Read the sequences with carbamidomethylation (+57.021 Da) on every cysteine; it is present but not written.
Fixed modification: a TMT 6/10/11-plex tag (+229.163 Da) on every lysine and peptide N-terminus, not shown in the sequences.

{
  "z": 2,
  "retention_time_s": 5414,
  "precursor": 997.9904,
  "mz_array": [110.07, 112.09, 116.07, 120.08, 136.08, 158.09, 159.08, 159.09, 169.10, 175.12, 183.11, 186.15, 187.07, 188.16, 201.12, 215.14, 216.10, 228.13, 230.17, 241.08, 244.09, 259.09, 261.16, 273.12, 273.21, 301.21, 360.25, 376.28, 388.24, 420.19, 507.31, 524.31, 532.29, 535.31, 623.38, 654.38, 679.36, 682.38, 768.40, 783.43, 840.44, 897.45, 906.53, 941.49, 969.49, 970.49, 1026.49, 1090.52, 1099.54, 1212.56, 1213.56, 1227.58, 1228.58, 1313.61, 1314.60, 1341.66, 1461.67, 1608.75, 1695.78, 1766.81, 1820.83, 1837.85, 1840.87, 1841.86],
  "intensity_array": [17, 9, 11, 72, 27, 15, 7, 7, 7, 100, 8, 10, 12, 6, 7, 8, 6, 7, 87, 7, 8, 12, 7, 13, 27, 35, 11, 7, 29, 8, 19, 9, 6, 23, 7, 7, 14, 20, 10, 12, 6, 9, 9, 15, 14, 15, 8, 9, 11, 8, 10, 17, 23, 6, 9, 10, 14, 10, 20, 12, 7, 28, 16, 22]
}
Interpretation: ASFFTGEEELFAFDR (confidence 99%)
PTMs: only the fixed ones; Elemental formula: C90[13C]4H132N19[15N]O28; Backbone bonds with an ion: 10 of 14; Organism: Drosophila melanogaster; Order not fixed by the main ion series: L10-D14
Labelled peaks: 112.09 Imm-R-NH3, 120.08 Imm-F, 158.09 y1-NH3, 159.08 internal TG, 175.12 y1, 187.07 internal GE, 230.17 cleaved tag, 241.08 internal EE-H2O, 259.09 internal EE, 261.16 internal LF, 273.12 y2-NH3, 273.21 a1, 301.21 b1, 360.25 a2, 388.24 b2, 420.19 y3-NH3, 507.31 a3, 535.31 b3, 654.38 a4, 682.38 b4, 768.40 y6, 783.43 b5, 840.44 b6, 897.45 y7, 941.49 a7, 969.49 b7, 970.49 b7 13C, 1026.49 y8, 1212.56 y10, 1213.56 y10 13C, 1227.58 b9, 1228.58 b9 13C, 1313.61 y11, 1314.60 y11 13C

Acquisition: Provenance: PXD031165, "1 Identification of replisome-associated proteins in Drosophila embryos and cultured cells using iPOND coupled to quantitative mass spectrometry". The analysed material came from Drosophila melanogaster. Experimental condition: extract: iPOND streptavidin pull-down of EdU-labelled nascent chromatin; multiplexed conditions: EdU pulse and thymidine chase replicates. Proteins were subjected to digestion with trypsin. Fragmentation mode: HCD.